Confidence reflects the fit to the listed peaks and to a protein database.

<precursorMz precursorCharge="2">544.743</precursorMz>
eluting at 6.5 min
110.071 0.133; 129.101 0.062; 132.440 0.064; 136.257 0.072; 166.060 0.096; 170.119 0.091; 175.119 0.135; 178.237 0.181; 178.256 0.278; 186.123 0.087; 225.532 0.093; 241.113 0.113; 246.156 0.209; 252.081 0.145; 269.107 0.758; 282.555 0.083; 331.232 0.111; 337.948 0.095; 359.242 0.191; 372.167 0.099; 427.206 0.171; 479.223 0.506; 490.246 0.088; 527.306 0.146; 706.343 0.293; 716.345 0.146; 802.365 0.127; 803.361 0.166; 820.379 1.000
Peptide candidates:
- MHNTTEEAR - confident
Modified residues: none
Monoisotopic mass: 1087.4717 Da
Matched intensity: 57%
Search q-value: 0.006
Order not shown by the fragments: T4-E7
Fragment annotation:
m/z 820.379: y7
m/z 269.107: b2
m/z 479.223: y8^2
m/z 706.343: y6
m/z 246.156: y2
m/z 175.119: y1
m/z 110.071: imm. H
m/z 802.365: y7-H2O
m/z 241.113: a2

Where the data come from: Sample source (organism): Moorella thermoacetica ATCC 39073. Peptides were produced with trypsin as the protease. Note that the data were acquired on Orbitrap Fusion Lumos with HCD fragmentation.